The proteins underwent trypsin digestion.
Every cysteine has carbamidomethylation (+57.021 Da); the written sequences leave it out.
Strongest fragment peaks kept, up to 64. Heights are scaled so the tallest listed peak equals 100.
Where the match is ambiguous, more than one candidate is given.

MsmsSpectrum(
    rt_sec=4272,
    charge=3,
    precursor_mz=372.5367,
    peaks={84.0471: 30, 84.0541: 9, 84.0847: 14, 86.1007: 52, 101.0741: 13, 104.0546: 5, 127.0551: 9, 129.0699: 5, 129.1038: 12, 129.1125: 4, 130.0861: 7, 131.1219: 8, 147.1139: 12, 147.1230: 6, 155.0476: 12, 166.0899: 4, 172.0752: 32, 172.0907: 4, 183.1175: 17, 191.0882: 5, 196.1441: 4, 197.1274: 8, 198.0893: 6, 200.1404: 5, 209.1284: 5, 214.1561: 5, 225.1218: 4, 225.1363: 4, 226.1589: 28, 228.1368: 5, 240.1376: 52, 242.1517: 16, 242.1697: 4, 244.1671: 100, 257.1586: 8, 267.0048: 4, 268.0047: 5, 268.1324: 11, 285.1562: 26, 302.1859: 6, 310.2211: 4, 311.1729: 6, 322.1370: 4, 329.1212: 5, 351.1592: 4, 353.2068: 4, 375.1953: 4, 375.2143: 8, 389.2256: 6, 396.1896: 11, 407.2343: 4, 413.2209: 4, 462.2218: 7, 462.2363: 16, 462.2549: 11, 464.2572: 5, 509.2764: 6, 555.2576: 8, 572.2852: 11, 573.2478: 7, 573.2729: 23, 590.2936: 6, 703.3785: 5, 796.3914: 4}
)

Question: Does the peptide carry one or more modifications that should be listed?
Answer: Nope.

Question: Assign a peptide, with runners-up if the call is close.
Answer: GNIQIQSMPK
Confidence: 0.99

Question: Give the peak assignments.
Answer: 104.0546: imm M, 129.1038: y(1)-H2O, 130.0861: y(1)-NH3, 147.1139: y(1), 155.0476: b(2)-NH3, 244.1671: y(2), 257.1586: a(3), 268.1324: b(3)-NH3, 285.1562: b(3), 396.1896: b(4)-NH3, 413.2209: b(4), 462.2363: y(4), 464.2572: y(8)-NH3²⁺, 509.2764: b(5)-NH3, 572.2852: y(5)-H2O, 573.2729: y(5)-NH3, 590.2936: y(5), 703.3785: y(6)

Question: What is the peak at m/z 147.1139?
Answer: Identity of m/z 147.1139: y(1) - the last residue (K), charge 1+.

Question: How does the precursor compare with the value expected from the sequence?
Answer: Against the calculated m/z of 372.5341, the error is +7.0 ppm.

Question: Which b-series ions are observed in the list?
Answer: b3 and b4.

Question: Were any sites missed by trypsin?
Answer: Zero.